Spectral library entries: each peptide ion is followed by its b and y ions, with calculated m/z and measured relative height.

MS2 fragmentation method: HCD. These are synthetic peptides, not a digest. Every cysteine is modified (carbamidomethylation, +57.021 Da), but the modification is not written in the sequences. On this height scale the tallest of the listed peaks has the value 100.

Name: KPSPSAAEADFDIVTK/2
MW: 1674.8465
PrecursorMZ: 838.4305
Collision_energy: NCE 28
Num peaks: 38
147.11 31 y1
226.15 51 b2
248.16 100 y2
313.19 23 b3
347.23 47 y3
410.24 2 b4
460.31 43 y4
477.73 4 b10^2
497.27 6 b5
551.26 3 b11^2
568.31 10 b6
575.34 6 y5
608.78 60 b12^2
639.35 13 b7
665.32 17 b13^2
682.34 51 y13^2
714.85 6 b14^2
722.41 28 y6
725.86 22 y14^2
765.38 16 b15^2
768.39 13 b8
774.38 46 y15^2
837.44 11 y7
839.43 19 b9
908.47 17 y8
954.45 34 b10
1037.52 13 y9
1101.52 8 b11
1108.55 16 y10
1179.59 10 y11
1216.55 87 b12
1266.62 9 y12
1329.63 45 b13
1363.67 43 y13
1428.70 42 b14
1450.71 30 y14
1529.75 10 b15
1547.76 14 y15

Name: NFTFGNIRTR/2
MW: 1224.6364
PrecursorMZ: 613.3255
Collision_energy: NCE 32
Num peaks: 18
175.12 50 y1
262.12 84 b2
276.17 21 y2
330.20 3 y5^2
358.71 9 y6^2
363.17 31 b3
432.25 22 y7^2
482.77 100 y8^2
545.35 7 y4
556.30 52 y9^2
659.39 6 y5
681.30 2 b6
716.42 38 y6
794.38 2 b7
863.48 39 y7
950.48 11 b8
964.53 70 y8
1051.53 15 b9

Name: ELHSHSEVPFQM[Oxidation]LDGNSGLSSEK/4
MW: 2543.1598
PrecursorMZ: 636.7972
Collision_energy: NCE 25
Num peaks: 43
147.11 6 y1
276.16 3 y2
282.16 2 y5^2
307.15 1 b8^3
339.50 1 b9^3
354.18 9 y7^2
363.19 10 y3
388.52 1 b10^3
411.20 3 y8^2
431.21 41 b11^3
439.71 2 y9^2
450.22 40 y4
460.22 17 b8^2
480.22 73 b12^3
497.23 2 y10^2
508.74 13 b9^2
517.91 7 b13^3
553.77 4 y11^2
556.26 8 b14^3
563.30 15 y5
575.26 5 b15^3
582.28 33 b10^2
613.28 2 b16^3
620.33 47 y6
627.29 6 y12^2
642.29 20 b17^3
646.31 100 b11^2
661.30 2 b18^3
707.36 38 y7
719.82 95 b12^2
722.33 2 y20^3
776.37 28 b13^2
813.38 3 y15^2
821.40 13 y8
833.88 12 b14^2
862.39 13 b15^2
878.42 40 y9
919.41 22 b16^2
919.43 22 b8
991.44 4 b18^2
993.45 39 y10
1106.53 9 y11
1163.55 3 b10

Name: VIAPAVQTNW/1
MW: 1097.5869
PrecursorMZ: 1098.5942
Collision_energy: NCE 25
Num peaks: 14
205.10 1 y1
284.20 3 b3
319.14 4 y2
381.25 2 b4
420.19 2 y3
452.29 10 b5
548.25 16 y4
551.36 26 b6
647.31 9 y5
679.41 25 b7
780.46 14 b8
815.40 100 y7
886.44 45 y8
894.50 12 b9

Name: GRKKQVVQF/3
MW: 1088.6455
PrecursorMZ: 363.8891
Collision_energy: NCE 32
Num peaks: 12
166.09 100 y1
214.13 5 b2
235.66 4 b4^2
299.69 14 b5^2
342.22 4 b3
349.23 64 b6^2
398.76 41 b7^2
462.79 7 b8^2
470.32 8 b4
598.38 12 b5
697.45 22 b6
796.52 4 b7

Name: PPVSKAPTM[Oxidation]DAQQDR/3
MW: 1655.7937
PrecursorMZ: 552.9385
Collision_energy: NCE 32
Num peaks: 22
175.12 22 y1
389.73 9 b8^2
418.20 11 y3
440.18 5 y7^2
463.24 5 b9^2
520.76 14 b10^2
539.24 21 y9^2
546.26 23 y4
556.28 5 b11^2
574.75 9 y10^2
617.30 28 y5
620.31 5 b12^2
638.80 7 y11^2
682.32 44 y12^2
731.85 34 y13^2
732.33 36 y6
741.85 7 b14^2
780.38 100 y14^2
879.36 8 y7
980.41 5 y8
1077.46 32 y9
1148.50 10 y10

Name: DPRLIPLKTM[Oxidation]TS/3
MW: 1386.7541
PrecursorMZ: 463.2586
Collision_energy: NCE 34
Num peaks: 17
106.05 19 y1
185.10 6 b3^2
207.10 8 y2
213.09 2 b2
241.64 4 b4^2
298.18 6 b5^2
346.71 3 b6^2
354.13 2 y3
369.19 30 b3
397.21 35 y7^2
455.18 5 y4
482.27 100 b4
583.28 24 y5
595.36 26 b5
696.36 19 y6
793.41 46 y7
805.49 1 b7

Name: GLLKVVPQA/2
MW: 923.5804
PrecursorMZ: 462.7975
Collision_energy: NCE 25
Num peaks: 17
171.11 7 b2
218.11 3 y2
284.20 2 b3
305.72 1 b6^2
315.17 31 y3
354.24 10 b7^2
377.74 1 y7^2
412.29 2 b4
414.23 2 y4
418.27 5 b8^2
511.36 12 b5
513.30 1 y5
610.43 100 b6
641.40 4 y6
707.48 13 b7
754.48 8 y7
835.54 5 b8

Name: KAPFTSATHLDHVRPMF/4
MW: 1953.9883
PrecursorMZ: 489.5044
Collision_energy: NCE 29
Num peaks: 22
166.09 90 y1
200.14 15 b2
393.71 12 y6^2
418.21 12 y10^3
441.89 9 y11^3
444.26 32 b4
470.90 27 y12^3
471.25 20 b9^2
550.28 16 y4
576.29 31 y9^2
585.96 80 y15^3
597.31 15 b16^3
609.64 20 y16^3
626.82 44 y10^2
649.35 16 y5
653.83 10 b12^2
662.33 45 y11^2
705.85 100 y12^2
756.37 71 y13^2
786.41 12 y6
829.91 16 y14^2
901.43 14 y7